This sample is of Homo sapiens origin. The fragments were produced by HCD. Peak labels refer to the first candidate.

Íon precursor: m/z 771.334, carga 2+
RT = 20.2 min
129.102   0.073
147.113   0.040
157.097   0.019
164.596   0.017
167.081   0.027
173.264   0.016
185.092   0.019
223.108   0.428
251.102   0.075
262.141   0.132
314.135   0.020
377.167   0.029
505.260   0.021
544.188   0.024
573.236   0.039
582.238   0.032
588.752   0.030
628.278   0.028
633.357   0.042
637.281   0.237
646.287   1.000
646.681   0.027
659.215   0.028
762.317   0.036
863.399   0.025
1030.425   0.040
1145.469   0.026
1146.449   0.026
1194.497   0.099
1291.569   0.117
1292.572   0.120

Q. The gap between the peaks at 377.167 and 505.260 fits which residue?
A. The gap is 128.093, which matches lysine (K), residue mass 128.095.

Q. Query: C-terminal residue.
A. Lysine [K].

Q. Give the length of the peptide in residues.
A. Number of residues: 13.

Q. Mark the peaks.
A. y1 +K (147.113) | y2 +D (262.141) | y3 +D (377.167) | y4 +K (505.260) | y5 +K (633.357) | y7 +DD (863.399) | y10 +SED (1194.497) | y11 +P (1291.569) | y11++ (646.287) | b2 +SY (251.102) | y1-H2O (129.102) | y10-H2O++ (588.752) | y11-H2O++ (637.281) | a2 (223.108) | precursor-H2O++ (762.317) | int(PS-CO) (157.097) | int(PS-H2O) (167.081) | int(PS) (185.092) | int(PSE) (314.135) | int(PSEDD) (544.188) | int(PSEDDD) (659.215) | y11 M+1 (1292.572)

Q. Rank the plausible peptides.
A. SYPSEDDDKKDDK
Confidence: 0.99
Alternative assignments: none found

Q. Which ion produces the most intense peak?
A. m/z 646.287, ion y11++, the last 11 residues (PSEDDDKKDDK), charge 2+.

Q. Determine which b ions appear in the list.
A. b2.

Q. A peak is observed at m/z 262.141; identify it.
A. At m/z 262.141: y2, corresponding to the last 2 residues (DK), charge 1+.